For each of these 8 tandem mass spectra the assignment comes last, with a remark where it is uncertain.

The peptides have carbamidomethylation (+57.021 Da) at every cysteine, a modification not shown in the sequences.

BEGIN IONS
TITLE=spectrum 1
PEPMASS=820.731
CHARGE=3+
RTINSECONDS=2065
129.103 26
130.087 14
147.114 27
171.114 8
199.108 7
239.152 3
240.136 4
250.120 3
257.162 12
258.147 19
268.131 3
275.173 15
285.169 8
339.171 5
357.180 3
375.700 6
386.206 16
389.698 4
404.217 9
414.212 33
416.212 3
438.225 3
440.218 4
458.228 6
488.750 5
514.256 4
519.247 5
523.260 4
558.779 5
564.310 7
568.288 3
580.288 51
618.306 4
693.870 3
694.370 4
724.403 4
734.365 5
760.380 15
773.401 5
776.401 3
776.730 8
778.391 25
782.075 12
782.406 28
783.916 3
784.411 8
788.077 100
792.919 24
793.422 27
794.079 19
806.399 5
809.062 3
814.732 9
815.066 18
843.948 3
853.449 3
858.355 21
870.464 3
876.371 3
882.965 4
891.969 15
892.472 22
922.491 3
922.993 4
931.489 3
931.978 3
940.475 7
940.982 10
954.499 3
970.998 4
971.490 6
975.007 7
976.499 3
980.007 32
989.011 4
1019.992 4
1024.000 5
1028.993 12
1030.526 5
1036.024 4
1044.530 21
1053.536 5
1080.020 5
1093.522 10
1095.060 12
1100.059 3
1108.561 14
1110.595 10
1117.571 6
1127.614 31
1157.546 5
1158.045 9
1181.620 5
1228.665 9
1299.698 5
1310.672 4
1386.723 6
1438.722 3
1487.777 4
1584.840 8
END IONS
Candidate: GAREPS(+79.97)PTPTSATPLRLEDEQK
ID confidence: 98%
Matched intensity: 77% | Bond coverage: 13 of 21 | Protein match: Ankyrin repeat domain-containing protein 17 isoform X1 (LOC113496677, A0A7E5VUF2)
Annotation: 129.10 y1-H2O+; 130.09 y1-NH3+; 147.11 y1+; 171.11 internal-PT-CO; 199.11 internal-PT; 257.16 y2-H2O+; 258.15 y2-NH3+; 275.17 y2+; 285.17 b3+; 339.17 b7-H3PO4++; 357.18 internal-PTSA; 386.21 y3-H2O+; 389.70 b8-H3PO4++; 404.22 y3+; 414.21 b4+; 438.23 b9-H3PO4++; 458.23 internal-PTSAT; 488.75 b10-H3PO4++; 519.25 y4+; 564.31 y9++; 580.29 b6-H3PO4+; 618.31 b13-H3PO4++; 693.87 y12++; 694.37 y12++ isotope; 724.40 internal-PLRLED; 778.39 b8-H3PO4+; 783.92 y14-H2O++; 784.41 y14-NH3++; 788.08 p-H3PO4+++; 792.92 y14++; 793.42 y14++ isotope; 814.73 p-H2O+++; 815.07 p-NH3+++; 858.36 b8-H2O+; 876.37 b8+; 882.97 y16-H2O++; 891.97 y16++; 892.47 y16++ isotope; 922.49 b18-H3PO4++; 922.99 b18-H3PO4++ isotope; 971.49 b18++; 975.01 y18-H3PO4++; 976.50 b10-H3PO4+; 980.01 b19-H3PO4++; 1019.99 b19-H2O++; 1024.00 y18++; 1028.99 b19++; 1044.53 b20-H3PO4++; 1093.52 b20++; 1108.56 b21-H3PO4++; 1110.60 y9-NH3+; 1117.57 y20-H3PO4++; 1127.61 y9+; 1157.55 b21++; 1158.05 y20-NH3++; 1228.67 y10+; 1299.70 y11+; 1386.72 y12+; 1487.78 y13+; 1584.84 y14+

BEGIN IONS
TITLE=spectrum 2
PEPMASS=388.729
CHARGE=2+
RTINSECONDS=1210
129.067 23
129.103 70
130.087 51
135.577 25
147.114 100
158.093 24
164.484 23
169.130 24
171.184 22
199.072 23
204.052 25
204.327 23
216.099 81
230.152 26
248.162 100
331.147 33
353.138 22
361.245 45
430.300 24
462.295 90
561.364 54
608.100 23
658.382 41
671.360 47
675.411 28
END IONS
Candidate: TNVTLTK
ID confidence: 95%
Matched intensity: 68% | Bond coverage: 6 of 6 | Protein match: DNA mismatch repair protein Msh2 (LOC113498334, A0A7E5W1F4)
Annotation: 129.10 y1-H2O+; 130.09 y1-NH3+; 147.11 y1+; 199.07 b2-NH3+; 216.10 b2+; 230.15 y2-H2O+; 248.16 y2+; 361.25 y3+; 462.30 y4+; 561.36 y5+; 658.38 y6-NH3+; 675.41 y6+

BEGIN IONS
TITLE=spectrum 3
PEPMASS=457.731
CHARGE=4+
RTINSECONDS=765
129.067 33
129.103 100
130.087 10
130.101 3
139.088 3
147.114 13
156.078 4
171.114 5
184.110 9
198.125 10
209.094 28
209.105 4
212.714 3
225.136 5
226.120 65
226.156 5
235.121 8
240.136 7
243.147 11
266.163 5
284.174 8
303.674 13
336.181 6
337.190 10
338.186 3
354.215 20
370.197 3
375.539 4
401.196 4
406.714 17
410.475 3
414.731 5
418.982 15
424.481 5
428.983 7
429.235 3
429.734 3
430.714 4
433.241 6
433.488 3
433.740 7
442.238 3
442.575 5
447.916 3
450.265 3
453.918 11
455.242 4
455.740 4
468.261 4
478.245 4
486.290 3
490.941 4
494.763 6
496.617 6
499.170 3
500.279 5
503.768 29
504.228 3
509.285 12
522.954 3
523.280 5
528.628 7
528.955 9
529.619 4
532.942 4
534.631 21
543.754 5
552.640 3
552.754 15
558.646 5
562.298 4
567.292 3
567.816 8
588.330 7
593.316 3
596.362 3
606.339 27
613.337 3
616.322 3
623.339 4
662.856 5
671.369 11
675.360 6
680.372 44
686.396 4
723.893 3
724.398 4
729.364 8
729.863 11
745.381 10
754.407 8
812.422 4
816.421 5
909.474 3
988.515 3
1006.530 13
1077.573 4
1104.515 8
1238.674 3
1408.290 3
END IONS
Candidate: GANKPQKPPHS(+79.97)PPQHK
ID confidence: 99%
Matched intensity: 61% | Bond coverage: 9 of 15 | Protein match: Protein PRRC2C-like (LOC113493000, A0A7E5VE28)
Annotation: 129.07 b2+; 129.10 y1-H2O+; 130.09 y1-NH3+; 147.11 y1+; 226.12 b5-NH3++; 226.16 internal-KP; 235.12 internal-PH; 243.15 internal-NK; 266.16 y2-H2O+; 284.17 y2+; 303.67 y5++; 338.19 y6-H3PO4++; 354.22 internal-KPQ; 406.71 y7-H3PO4++; 433.24 p-H3PO4++++; 433.49 p-H3PO4++++ isotope; 455.24 y8-H3PO4++; 455.74 y8-H3PO4++ isotope; 468.26 b5+; 499.17 internal-PPHS(+79.97); 503.77 y9-H3PO4++; 504.23 y8++; 509.29 y4+; 543.75 y9-H2O++; 552.75 y9++; 567.29 y14+++; 567.82 y10-H3PO4++; 606.34 y5+; 675.36 y6-H3PO4+; 680.37 y12-H3PO4++; 723.89 b14-H3PO4++; 724.40 b14-H3PO4++ isotope; 729.36 y12++; 729.86 y12++ isotope; 812.42 y7-H3PO4+; 909.47 y8-H3PO4+; 1006.53 y9-H3PO4+; 1104.52 y9+

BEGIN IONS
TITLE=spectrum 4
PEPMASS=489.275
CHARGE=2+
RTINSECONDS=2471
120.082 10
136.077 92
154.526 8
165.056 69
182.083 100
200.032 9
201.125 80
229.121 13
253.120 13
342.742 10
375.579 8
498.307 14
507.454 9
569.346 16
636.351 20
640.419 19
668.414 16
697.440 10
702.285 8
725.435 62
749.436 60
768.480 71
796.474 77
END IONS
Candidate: DIIRAVGAY
ID confidence: 99%
Matched intensity: 84% | Bond coverage: 7 of 8 | Protein match: Protease 1 (P15636)
Annotation: 136.08 Imm-Y; 182.08 y1+; 201.13 a2+; 229.12 b2+; 253.12 y2+; 498.31 b4+; 569.35 b5+; 636.35 y6+; 640.42 a6+; 668.41 b6+; 697.44 a7+; 725.44 b7+; 749.44 y7+; 768.48 a8+; 796.47 b8+

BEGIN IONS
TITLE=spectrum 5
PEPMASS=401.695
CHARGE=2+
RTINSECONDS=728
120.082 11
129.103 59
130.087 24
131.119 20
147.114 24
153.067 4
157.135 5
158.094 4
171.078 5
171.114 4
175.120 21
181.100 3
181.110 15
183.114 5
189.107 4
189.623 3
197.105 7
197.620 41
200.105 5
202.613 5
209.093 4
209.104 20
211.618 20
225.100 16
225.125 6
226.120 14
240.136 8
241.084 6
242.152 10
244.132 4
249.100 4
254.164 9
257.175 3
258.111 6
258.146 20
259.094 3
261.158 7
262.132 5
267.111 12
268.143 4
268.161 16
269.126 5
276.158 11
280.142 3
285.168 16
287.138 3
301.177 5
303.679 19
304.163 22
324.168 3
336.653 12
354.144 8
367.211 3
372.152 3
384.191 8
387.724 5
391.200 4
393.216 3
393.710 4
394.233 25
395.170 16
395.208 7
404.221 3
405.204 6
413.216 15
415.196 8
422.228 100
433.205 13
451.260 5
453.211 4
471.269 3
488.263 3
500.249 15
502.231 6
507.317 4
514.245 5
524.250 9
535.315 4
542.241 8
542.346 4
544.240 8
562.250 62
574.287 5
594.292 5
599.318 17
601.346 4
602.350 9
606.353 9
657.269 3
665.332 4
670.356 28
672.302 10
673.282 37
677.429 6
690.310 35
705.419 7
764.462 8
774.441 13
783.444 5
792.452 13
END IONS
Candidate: HAADFNK
ID confidence: 80%
Other candidates: anything else (20%)
Annotation: 120.08 Imm-F; 129.10 y1-H2O+; 130.09 y1-NH3+; 147.11 y1+; 181.11 a2+; 209.10 b2+; 244.13 y2-NH3+; 261.16 y2+; 262.13 y4++; 280.14 b3+; 391.20 y3-NH3+; 395.17 b4+; 514.25 a5+; 542.24 b5+; 594.29 y5+; 665.33 y6+

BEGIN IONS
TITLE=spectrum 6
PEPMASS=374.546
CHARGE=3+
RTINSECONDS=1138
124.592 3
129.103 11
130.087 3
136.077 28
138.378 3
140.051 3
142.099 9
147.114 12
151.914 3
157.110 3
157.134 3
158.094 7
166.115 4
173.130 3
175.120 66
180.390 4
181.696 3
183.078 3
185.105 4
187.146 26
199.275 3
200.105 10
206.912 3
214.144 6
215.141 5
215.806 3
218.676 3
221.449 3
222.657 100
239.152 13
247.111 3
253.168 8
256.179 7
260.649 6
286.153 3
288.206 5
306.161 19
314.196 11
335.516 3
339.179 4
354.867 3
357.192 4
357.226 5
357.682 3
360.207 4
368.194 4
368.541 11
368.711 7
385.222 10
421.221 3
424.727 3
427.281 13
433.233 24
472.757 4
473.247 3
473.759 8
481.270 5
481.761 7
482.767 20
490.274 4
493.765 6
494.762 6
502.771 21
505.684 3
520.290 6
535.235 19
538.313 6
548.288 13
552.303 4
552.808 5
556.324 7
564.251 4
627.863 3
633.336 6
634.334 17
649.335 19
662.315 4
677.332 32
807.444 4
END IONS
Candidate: VREYELRR with an M+1 precursor
ID confidence: 99%
Matched intensity: 58% | Bond coverage: 6 of 7 | Protein match: 60S ribosomal protein L11 (LOC113492822, A0A7E5VDC1)
Annotation: 136.08 Imm-Y; 157.11 y1-H2O+; 158.09 y1-NH3+; 166.12 y2++; 175.12 y1+; 214.14 y3-NH3++; 222.66 y3++; 239.15 b2-NH3+; 256.18 b2+; 286.15 internal-RE; 314.20 y2-NH3+; 357.23 a3+; 368.19 b3-NH3+; 368.54 p-NH3+++; 368.71 y5++; 385.22 b3+; 427.28 y3-NH3+; 433.23 y6++; 473.76 b7++; 502.77 y7-NH3++; 520.29 a4+; 548.29 b4+; 556.32 y4-NH3+; 649.34 a5+; 677.33 b5+

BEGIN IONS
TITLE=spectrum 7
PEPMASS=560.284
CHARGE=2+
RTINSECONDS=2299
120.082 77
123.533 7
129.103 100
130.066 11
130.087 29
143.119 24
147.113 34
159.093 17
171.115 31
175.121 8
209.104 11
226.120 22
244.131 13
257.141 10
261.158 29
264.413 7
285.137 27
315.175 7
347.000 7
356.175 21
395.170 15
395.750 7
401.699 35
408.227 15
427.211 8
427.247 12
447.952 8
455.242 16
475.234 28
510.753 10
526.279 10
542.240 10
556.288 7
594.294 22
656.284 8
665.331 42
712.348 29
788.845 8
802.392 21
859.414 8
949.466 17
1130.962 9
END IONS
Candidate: VAFHAADFNK
ID confidence: 99%
Matched intensity: 83% | Bond coverage: 8 of 9 | Protein match: Uncharacterized protein LOC113496134 (LOC113496134, A0A7E5VRY9)
Annotation: 120.08 Imm-F; 129.10 y1-H2O+; 130.09 y1-NH3+; 143.12 a2+; 147.11 y1+; 171.12 b2+; 209.10 internal-HA; 244.13 y2-NH3+; 257.14 internal-FH-CO; 261.16 y2+; 285.14 internal-FH; 356.18 internal-AFH; 395.17 internal-HAAD; 401.70 y7++; 408.23 y3+; 427.21 internal-AFHA; 427.25 a4+; 455.24 b4+; 475.23 y8++; 510.75 y9++; 526.28 b5+; 594.29 y5+; 665.33 y6+; 712.35 b7+; 802.39 y7+; 859.41 b8+; 949.47 y8+

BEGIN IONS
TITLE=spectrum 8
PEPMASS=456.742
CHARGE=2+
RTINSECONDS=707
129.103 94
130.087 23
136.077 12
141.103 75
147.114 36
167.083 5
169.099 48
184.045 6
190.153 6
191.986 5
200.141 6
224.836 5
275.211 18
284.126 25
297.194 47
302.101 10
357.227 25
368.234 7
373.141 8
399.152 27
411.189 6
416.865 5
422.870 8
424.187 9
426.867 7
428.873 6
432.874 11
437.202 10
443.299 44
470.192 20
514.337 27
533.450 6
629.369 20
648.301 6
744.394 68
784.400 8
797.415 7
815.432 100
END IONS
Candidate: PADDAPAKK
ID confidence: 99%
Matched intensity: 83% | Bond coverage: 7 of 8 | Protein match: Large ribosomal subunit protein uL22 (LOC113503318, A0A7E5WJV7)
Annotation: 129.10 y1-H2O+; 130.09 y1-NH3+; 141.10 a2+; 147.11 y1+; 169.10 b2+; 200.14 internal-AK; 275.21 y2+; 284.13 b3+; 297.19 internal-PAK; 302.10 internal-ADD; 368.23 internal-APAK; 373.14 internal-ADDA; 399.15 b4+; 443.30 y4+; 470.19 b5+; 514.34 y5+; 629.37 y6+; 744.39 y7+; 797.42 y8-H2O+; 815.43 y8+

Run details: Sample source (organism): Trichoplusia ni. Experimental condition: strain: High Five cells; material: purified recombinant human UBR4/KCMF1/CALM1 complex with copurified insect proteins; extract: HisTrap affinity and size-exclusion purification. Proteolytic enzyme: trypsin. The peptide ions were fragmented by HCD; the mass spectrometer was Orbitrap Exploris 480.